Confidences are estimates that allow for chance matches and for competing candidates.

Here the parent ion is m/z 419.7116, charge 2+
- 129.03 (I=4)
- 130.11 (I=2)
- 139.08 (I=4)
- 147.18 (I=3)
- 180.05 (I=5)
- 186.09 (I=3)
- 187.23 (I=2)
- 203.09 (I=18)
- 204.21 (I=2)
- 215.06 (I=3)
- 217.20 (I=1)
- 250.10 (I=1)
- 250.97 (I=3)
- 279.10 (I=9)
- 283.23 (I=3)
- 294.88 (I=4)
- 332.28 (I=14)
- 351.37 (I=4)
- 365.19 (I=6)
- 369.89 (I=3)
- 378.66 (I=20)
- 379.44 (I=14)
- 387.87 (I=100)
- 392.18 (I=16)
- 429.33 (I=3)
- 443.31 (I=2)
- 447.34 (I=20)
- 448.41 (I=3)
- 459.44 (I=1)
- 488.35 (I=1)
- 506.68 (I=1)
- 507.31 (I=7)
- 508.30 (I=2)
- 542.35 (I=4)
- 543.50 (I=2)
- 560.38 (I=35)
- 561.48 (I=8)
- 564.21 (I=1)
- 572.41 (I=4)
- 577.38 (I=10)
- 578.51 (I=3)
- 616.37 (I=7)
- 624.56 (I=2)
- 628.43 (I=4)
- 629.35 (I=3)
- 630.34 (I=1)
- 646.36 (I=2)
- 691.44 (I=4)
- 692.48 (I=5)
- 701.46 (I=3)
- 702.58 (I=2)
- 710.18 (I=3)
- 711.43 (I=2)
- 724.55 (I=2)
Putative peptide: M[+15.9949]MIDGKK (confidence 0.75); or MM[+15.9949]IDGKK (confidence 0.20)
These differ only in where the modification sits.
Protein: Small ribosomal subunit protein uS7 (rpsG, P21469) | Protein's organism: Bacillus subtilis | Measured neutral mass: 837.409 Da
Assigned peaks, assuming the first:
mz,ion
147.18,y1
279.10,b2
332.28,y3
392.18,b3
429.33,y4-18
447.34,y4
448.41,y4+i
507.31,b4
508.30,b4+i
542.35,y5-18
560.38,y5
561.48,y5+i
691.44,y6
692.48,b6

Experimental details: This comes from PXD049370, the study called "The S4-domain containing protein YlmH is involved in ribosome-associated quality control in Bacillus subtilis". The sample was prepared from Bacillus subtilis subsp. subtilis str. 168. Recorded for this sample: strain: 168; material: cells; medium: LB; extract: anti-FLAG affinity pull-down, in-gel tryptic digest. The peptides result from digestion with trypsin. The data come from Q Exactive Plus. Fragments were measured at unit resolution, so match them within 0.5 m/z.